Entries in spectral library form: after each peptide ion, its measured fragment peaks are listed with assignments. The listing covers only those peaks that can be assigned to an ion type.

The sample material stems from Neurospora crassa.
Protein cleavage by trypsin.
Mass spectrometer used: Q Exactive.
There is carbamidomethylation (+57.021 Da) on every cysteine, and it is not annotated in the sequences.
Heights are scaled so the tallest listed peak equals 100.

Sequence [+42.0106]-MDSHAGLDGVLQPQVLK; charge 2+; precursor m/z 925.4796
101.072   11 "Imm-Q"
110.072   100 "Imm-H"
129.103   28 "y1-H2O"
130.087   13 "y1-NH3"
147.113   26 "y1"
197.105   9 "int SH-CO"
198.124   15 "int QP-CO"
209.104   9 "int HA"
225.100   9 "int SH"
226.119   94 "int QP"
242.150   19 "int LQ"
260.197   20 "y2"
289.088   10 "b2"
325.188   68 "int PQV"
359.267   23 "y3"
438.273   18 "int VLQP"
485.184   26 "a4"
495.167   26 "b4-H2O"
513.177   56 "b4"
584.220   36 "b5"
584.378   92 "y5"
641.236   35 "b6"
695.415   14 "y6-NH3"
754.309   12 "b7"
825.521   7 "y7"
869.342   19 "b8"
981.600   10 "y9"
997.439   12 "a10"
1025.436   38 "b10"
1096.641   11 "y10"
1138.517   20 "b11"
How sure: secure

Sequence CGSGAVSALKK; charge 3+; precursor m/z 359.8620
101.108   2 "Imm-K"
129.103   100 "y1-H2O"
130.087   12 "y1-NH3"
133.043   11 "a1"
147.113   14 "y1"
190.067   1 "a2"
216.099   3 "int SGA"
218.060   2 "b2"
257.198   3 "y2-H2O"
272.162   2 "int SAL"
273.119   8 "int GSGA"
275.208   14 "y2"
344.102   4 "b4-H2O"
362.113   3 "b4"
388.295   14 "y3"
405.155   10 "a5"
415.140   9 "b5-H2O"
433.153   16 "b5"
459.330   10 "y4"
546.363   21 "y5"
645.425   3 "y6"
How sure: secure

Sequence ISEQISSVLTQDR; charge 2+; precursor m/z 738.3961
101.072   16 "Imm-Q"
102.056   12 "Imm-E"
173.130   11 "a2"
175.119   36 "y1"
183.113   14 "b2-H2O"
201.124   21 "b2"
312.157   17 "b3-H2O"
345.140   30 "int SEQ"
458.226   20 "b4"
519.254   23 "y4"
632.338   31 "y5"
731.411   13 "y6"
818.438   25 "y7"
905.471   100 "y8"
1018.554   37 "y9"
1146.609   9 "y10"
How sure: probable

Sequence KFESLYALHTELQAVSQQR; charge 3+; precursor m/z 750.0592
110.072   100 "Imm-H"
120.081   69 "Imm-F"
136.076   34 "Imm-Y"
175.120   30 "y1"
286.150   9 "y2-NH3"
435.226   9 "int SLYA"
518.270   31 "y4"
617.338   23 "y5"
639.833   17 "y11-H2O(2+)"
648.833   9 "y11(2+)"
688.375   41 "y6"
799.401   10 "y7-NH3"
816.435   35 "y7"
822.421   9 "y14(2+)"
839.429   9 "b7"
929.518   33 "y8"
952.519   17 "b8"
1058.559   26 "y9"
1159.608   48 "y10"
1296.668   19 "y11"
How sure: secure

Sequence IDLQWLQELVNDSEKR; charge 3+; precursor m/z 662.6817
101.072   43 "Imm-Q"
102.056   30 "Imm-E"
159.092   44 "Imm-W"
175.119   87 "y1"
201.124   91 "a2"
229.118   100 "b2"
303.214   41 "y2"
342.204   21 "b3"
357.177   29 "int DLQ"
371.194   28 "int LQE"
428.229   29 "int LQW"
519.290   52 "y4"
543.255   18 "int DLQW"
600.301   14 "y10-H2O(2+)"
600.796   21 "y10-NH3(2+)"
634.316   27 "y5"
748.359   83 "y6"
847.428   64 "y7"
960.514   41 "y8"
1089.557   39 "y9"
1217.615   32 "y10"
How sure: secure